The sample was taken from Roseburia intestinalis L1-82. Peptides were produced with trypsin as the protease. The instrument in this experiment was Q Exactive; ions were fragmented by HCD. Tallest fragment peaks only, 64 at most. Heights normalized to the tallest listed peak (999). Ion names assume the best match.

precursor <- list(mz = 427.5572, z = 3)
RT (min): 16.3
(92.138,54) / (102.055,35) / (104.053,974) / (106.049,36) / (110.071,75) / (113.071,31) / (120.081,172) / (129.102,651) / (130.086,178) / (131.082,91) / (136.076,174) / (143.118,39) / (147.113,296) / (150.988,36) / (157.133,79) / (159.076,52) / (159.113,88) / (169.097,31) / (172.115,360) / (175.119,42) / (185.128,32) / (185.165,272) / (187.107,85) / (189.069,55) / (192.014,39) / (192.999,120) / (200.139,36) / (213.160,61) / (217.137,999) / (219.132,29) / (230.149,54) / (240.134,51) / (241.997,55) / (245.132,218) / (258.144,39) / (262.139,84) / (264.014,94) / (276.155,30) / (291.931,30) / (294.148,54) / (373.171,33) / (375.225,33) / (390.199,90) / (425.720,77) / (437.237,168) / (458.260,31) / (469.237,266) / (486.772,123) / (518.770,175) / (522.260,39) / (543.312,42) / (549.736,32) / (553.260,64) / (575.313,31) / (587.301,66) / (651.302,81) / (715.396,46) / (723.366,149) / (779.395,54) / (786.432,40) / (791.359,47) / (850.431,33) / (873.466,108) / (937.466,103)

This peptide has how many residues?
Length: 11 residues.

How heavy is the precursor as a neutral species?
Taking the proton mass 1.00728 off the m/z and then multiplying by 3 gives 1279.650 Da.

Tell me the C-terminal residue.
Lysine, K.

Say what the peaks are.
y1 at 147.113; y2 at 262.139; y3 at 375.225; y4 at 522.260; y5 at 651.302; y6 at 779.395; y6++ at 390.199; y7 at 850.431; y7++ at 425.720; y8 at 937.466; y8++ at 469.237; y9++ at 518.770; y10++ at 575.313; b2 at 245.132; y1-H2O at 129.102; y1-NH3 at 130.086; y4-CH4SO at 458.260; y5-CH4SO at 587.301; y6-CH4SO at 715.396; y7-CH4SO at 786.432; y8-CH4SO at 873.466; y8-CH4SO++ at 437.237; y9-CH4SO++ at 486.772; y10-CH4SO++ at 543.312; a2 at 217.137; SA-CO internal at 131.082; SA internal at 159.076; VS-CO internal at 159.113; VS-H2O internal at 169.097; LV-CO internal at 185.165; VS internal at 187.107; AK internal at 200.139; LV internal at 213.160; KE-CO internal at 230.149; KE-H2O internal at 240.134; KE internal at 258.144; E immonium at 102.055; M immonium at 104.053

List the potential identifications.
* MLVSAKEM[+15.9949]LDK | confident

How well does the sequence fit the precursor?
The error is -1.4 ppm, given a calculated m/z of 427.5578.

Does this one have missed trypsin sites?
Missed after K6; count 1.

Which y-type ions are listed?
y1, y2, y3, y4, y5, y6, y7, y8, y9 and y10.